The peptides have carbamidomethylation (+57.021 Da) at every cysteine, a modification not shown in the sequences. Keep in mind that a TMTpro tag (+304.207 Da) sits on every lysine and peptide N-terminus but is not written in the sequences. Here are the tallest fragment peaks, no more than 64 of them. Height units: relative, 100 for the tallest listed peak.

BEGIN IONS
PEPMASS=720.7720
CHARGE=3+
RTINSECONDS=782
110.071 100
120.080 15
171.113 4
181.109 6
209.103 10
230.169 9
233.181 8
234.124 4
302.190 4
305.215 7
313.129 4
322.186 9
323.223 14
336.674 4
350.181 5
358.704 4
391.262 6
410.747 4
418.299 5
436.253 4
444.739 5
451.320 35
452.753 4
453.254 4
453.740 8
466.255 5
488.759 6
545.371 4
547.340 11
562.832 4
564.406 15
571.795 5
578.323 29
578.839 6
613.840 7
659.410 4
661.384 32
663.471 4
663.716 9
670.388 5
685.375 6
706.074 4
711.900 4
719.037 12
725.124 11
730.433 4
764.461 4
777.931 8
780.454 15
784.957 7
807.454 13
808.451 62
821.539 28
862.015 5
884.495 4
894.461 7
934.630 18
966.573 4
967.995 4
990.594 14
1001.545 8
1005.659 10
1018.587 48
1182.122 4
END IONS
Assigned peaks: y1 +K (451.32) | y2 +L (564.41) | y3 +V (663.47) | y5 +TG (821.54) | y6 +I (934.63) | y7 +A (1005.66) | b1 +L (418.30) | b2 +E (547.34) | b3 +N (661.38) | b4 +F (808.45) | b6 +PI (1018.59) | b7 2+ +H (578.32) | b8 2+ +A (613.84) | b9 2+ +I (670.39) | b10-H2O 2+ (711.90) | a4 (780.45) | a6 (990.59) | HA-CO internal (181.11) | HA internal (209.10) | IHA internal (322.19) | immonium H (110.07) | immonium F (120.08) | cleaved tag (305.22)
Proposed peptides:
1. LENFPIHAITGVLK (99%)
Modified residues: only the fixed ones
Chemical formula: C89[13C]14H168N20[15N]4O25
Bonds covered: 11 of 13
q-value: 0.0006
Protein match: Unconventional myosin-IXb (MYO9B, Q13459)
Organism: Homo sapiens
Order not shown by the fragments: P5-I6, T10-G11

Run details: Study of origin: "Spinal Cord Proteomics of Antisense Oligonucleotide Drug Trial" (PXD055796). The sample originates from Homo sapiens. Conditions of this sample: run type: fraction series; material: spinal cord tissue; extract: high-pH reversed-phase peptide fraction; fraction: 43. Proteins were digested with trypsin. Recorded with HCD fragmentation (instrument: Orbitrap Astral).